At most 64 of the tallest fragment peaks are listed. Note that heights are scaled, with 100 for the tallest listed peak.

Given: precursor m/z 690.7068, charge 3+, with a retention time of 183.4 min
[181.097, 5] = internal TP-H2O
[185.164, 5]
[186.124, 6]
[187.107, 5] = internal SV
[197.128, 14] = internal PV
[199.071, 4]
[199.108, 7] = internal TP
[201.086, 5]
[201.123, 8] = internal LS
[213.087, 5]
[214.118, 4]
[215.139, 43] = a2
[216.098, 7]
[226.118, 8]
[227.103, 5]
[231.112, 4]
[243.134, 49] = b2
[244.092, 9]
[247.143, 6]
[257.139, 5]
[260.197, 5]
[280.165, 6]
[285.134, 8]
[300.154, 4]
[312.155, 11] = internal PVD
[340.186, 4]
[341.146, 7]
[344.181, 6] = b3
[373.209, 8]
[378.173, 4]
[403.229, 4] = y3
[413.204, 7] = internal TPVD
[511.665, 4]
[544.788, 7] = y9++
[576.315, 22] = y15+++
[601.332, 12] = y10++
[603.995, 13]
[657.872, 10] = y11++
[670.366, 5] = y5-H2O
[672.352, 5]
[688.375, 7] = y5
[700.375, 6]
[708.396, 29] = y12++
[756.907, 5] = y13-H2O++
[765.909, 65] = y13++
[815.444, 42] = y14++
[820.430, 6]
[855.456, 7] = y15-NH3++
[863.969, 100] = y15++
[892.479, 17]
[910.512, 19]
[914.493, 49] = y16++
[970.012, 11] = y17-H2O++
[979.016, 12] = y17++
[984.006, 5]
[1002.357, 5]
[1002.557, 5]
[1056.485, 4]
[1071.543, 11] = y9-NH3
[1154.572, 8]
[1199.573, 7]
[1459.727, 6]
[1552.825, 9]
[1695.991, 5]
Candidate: LETPVDTLLSVVDREIDR (near certain, 99%)
Chemical formula: C89H152N24O32; Calculated mass: 2069.1004 Da; Error: -0.9 ppm; Explained intensity: 70%; Species: Chlorobaculum tepidum; Neutral mass: 2069.099 Da; Stretches of unproven order: S10-D13, R14-E15, I16-R18

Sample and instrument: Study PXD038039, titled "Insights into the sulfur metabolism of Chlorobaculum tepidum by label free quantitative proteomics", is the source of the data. The sample was sourced from Chlorobaculum tepidum TLS. Sample conditions: material: whole cell lysate; time: 20 hours post incubation. Peptides were produced with trypsin as the protease. Ion dissociation was performed by HCD.